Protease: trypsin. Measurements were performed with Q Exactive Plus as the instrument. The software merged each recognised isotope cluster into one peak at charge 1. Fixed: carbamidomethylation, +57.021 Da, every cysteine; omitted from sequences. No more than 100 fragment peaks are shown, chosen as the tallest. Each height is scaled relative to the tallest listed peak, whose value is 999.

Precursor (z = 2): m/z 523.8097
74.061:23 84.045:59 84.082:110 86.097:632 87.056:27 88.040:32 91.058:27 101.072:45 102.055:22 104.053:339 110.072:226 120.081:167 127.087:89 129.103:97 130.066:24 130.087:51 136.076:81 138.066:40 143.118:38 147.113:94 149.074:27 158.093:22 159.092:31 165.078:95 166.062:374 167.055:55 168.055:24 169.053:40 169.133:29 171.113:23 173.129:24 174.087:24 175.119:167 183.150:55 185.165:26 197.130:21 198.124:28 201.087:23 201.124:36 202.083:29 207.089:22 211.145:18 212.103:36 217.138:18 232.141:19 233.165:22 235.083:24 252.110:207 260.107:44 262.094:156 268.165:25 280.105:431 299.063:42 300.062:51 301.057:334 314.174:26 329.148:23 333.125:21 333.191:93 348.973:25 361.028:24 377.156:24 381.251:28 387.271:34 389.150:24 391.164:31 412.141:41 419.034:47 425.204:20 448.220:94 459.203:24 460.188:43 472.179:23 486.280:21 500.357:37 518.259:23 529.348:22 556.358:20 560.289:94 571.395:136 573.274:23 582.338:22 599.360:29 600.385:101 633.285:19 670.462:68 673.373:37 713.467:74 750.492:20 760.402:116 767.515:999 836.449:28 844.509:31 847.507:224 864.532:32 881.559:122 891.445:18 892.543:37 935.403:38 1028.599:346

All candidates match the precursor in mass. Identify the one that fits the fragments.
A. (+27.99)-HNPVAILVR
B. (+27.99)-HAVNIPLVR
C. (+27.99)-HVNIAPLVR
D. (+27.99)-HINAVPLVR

A; (+27.99)-HNPVAILVR. Matches among the b and y ions: 10 for A, 4 for B, 4 for C and 4 for D.

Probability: 0.90
Labelled peaks: 767.52: y_7; 86.10: immonium L/I; 280.11: b_2; 166.06: b_1; 110.07: immonium H; 252.11: a_2; 175.12: y_1; 262.09: b_2-H2O; 571.40: y_5; 881.56: y_8; 670.46: y_6; 138.07: a_1; 143.12: int VA-CO; 500.36: y_4; 212.10: int NP; 387.27: y_3; 864.53: y_8-NH3; 169.13: int PV-CO; 381.25: int PVAI; 87.06: immonium N; 268.17: int PVA; 459.20: b_4-NH3; 377.16: b_3; 171.11: int VA; 158.09: y_1-NH3; 197.13: int PV; 750.49: y_7-NH3